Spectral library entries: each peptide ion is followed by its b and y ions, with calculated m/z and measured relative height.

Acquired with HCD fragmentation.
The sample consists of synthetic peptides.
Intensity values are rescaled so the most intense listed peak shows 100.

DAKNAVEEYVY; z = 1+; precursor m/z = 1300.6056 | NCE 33
187.071 5 b2
281.150 3 y2
315.166 29 b3
429.209 59 b4
444.213 9 y3
500.246 100 b5
573.255 7 y4
599.315 65 b6
728.357 30 b7
857.400 35 b8
1020.463 34 b9
1114.542 3 y9
1119.532 15 b10

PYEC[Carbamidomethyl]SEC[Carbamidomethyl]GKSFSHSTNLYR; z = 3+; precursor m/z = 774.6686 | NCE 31
175.119 38 y1
261.123 57 b2
338.182 10 y2
390.166 43 b3
445.728 11 y7++
550.197 8 b4
565.309 12 y4
666.357 19 y5
698.852 12 y12++
753.389 59 y6
778.867 26 y13++
843.389 20 y14++
886.905 56 y15++
890.448 30 y7
966.920 79 y16++
977.480 42 y8
1031.441 100 y17++
1112.973 75 y18++
1124.548 15 y9
1211.580 47 y10

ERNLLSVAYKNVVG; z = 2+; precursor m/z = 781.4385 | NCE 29
286.151 5 b2
442.253 7 b8++
513.278 6 b4
516.314 11 y5
587.833 10 b10++
626.362 23 b5
644.854 85 b11++
679.377 6 y6
694.388 100 b12++
713.394 15 b6
743.922 28 b13++
812.462 43 b7
883.500 64 b8
1046.563 72 b9
1174.658 32 b10
1288.701 6 b11

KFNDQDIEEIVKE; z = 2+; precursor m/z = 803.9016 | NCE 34
148.060 2 y1
276.155 100 y2
374.667 2 b6++
375.224 22 y3
390.214 5 b3
431.209 2 b7++
488.308 5 y4
495.730 3 b8++
505.241 14 b4
560.251 3 b9++
616.793 1 b10++
617.350 4 y5
633.299 4 b5
746.393 4 y6
748.326 18 b6
859.477 2 y7
861.410 13 b7
974.504 2 y8
990.453 13 b8
1119.495 28 b9
1217.590 1 y10
1232.579 12 b10
1331.633 5 y11
1331.648 5 b11

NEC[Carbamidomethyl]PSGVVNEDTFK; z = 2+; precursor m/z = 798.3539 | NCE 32
147.113 5 y1
244.093 32 b2
294.181 5 y2
395.229 10 y3
404.123 52 b3
510.256 9 y4
596.796 12 y11++
639.298 7 y5
676.811 4 y12++
744.298 1 b7
753.341 24 y6
852.410 32 y7
951.478 10 y8
1008.500 28 y9
1095.532 21 y10
1192.584 100 y11
1352.615 8 y12

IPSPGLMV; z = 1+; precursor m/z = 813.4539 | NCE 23
211.144 5 b2
249.127 1 y2
298.176 2 b3
362.211 1 y3
395.229 1 b4
452.250 8 b5
516.285 100 y5
565.334 29 b6
603.317 22 y6
696.375 39 b7
700.370 29 y7

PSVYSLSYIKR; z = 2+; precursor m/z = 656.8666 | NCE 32
175.119 29 y1
185.092 42 b2
284.160 30 b3
303.214 6 y2
447.224 6 b4
515.290 9 y8++
564.824 11 y9++
579.361 9 y4
608.340 13 y10++
666.393 38 y5
779.477 28 y6
866.509 77 y7
1029.573 100 y8
1128.641 35 y9
1215.673 36 y10

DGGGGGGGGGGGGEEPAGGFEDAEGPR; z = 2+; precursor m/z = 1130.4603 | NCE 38
173.056 1 b2
175.119 11 y1
230.077 5 b3
272.172 9 y2
287.099 5 b4
329.193 68 y3
344.120 4 b5
401.142 3 b6
458.163 3 b7
458.236 9 y4
515.184 3 b8
529.273 69 y5
572.206 3 b9
629.227 2 b10
644.300 19 y6
686.249 2 b11
773.342 10 y7
800.292 1 b13
920.411 8 y8
929.334 1 b14
977.432 13 y9
1034.454 33 y10
1105.491 10 y11
1202.544 100 y12
1331.586 13 y13
1460.629 4 y14
1517.650 6 y15
1574.672 6 y16
1631.693 4 y17
1688.715 4 y18
1745.736 2 y19
1802.758 1 y20
1859.779 1 y21

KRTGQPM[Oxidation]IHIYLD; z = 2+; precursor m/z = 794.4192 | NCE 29
247.129 8 y2
285.203 3 b2
408.213 4 b7++
410.192 5 y3
443.272 2 b4
464.755 5 b8++
523.276 2 y4
533.285 100 b9++
571.331 20 b5
589.827 93 b10++
660.335 13 y5
671.358 93 b11++
727.900 52 b12++
815.419 4 b7
928.503 15 b8
1017.507 6 y8
1065.562 10 b9
1178.646 4 b10

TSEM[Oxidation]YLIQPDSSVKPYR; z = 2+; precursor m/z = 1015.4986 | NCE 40
175.119 35 y1
189.087 13 b2
318.130 36 b3
338.182 4 y2
435.235 77 y3
465.165 35 b4
524.775 2 y9++
563.330 25 y4
628.228 12 b5
662.398 7 y5
741.312 4 b6
749.430 8 y6
836.462 100 y7
951.489 11 y8
1048.542 86 y9
1176.601 33 y10
1289.685 34 y11
1402.769 13 y12
1565.832 5 y13

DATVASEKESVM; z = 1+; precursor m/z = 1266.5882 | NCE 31
288.119 34 b3
387.187 40 b4
458.225 34 b5
545.257 31 b6
593.296 63 y5
674.299 14 b7
809.371 20 y7
880.408 12 y8
931.437 100 b9
1018.469 59 b10
1117.537 23 b11

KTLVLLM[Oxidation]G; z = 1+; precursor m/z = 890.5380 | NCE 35
223.075 67 y2
230.150 20 b2
336.159 37 y3
343.234 32 b3
442.302 78 b4
449.243 15 y4
548.311 5 y5
555.386 100 b5
668.471 71 b6

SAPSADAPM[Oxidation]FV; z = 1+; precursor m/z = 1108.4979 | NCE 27
256.129 1 b3
265.155 1 y2
343.161 1 b4
412.190 4 y3
414.198 1 b5
509.243 100 y4
529.225 1 b6
580.280 11 y5
600.262 6 b7
695.307 1 y6
697.315 1 b8
766.344 1 y7
844.351 2 b9
853.376 1 y8
950.429 23 y9
991.419 3 b10
1021.466 1 y10